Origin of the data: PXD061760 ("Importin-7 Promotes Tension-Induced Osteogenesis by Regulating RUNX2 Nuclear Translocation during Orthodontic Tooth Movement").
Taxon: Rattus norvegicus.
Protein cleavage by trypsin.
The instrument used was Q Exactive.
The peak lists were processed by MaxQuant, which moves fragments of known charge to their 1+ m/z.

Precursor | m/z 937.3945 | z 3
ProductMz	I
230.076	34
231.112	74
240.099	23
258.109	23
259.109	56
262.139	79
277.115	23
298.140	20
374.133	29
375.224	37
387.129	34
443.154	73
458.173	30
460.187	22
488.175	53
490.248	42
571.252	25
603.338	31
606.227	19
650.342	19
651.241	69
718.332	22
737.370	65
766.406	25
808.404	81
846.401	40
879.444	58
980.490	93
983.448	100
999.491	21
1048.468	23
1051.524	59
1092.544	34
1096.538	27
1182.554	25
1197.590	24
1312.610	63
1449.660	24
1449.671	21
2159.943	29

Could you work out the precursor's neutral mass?
In daltons, 2809.162, from (m/z − 1.00728) × 3.

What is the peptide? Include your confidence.
(pyro)-QFDNYGEEFTM(ox)HDTIGC(cam)YLDIDK 0.99

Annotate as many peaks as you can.
  230.076 int(DN)
  231.112 a2
  259.109 b2
  262.139 y2
  374.133 b3
  375.224 y3
  460.187 a4
  488.175 b4
  490.248 y4
  603.338 y5
  651.241 b5
  766.406 y6
  983.448 y8
  1096.538 y9
  1197.590 y10
  1312.610 y11
  1449.671 y12
  2159.943 y18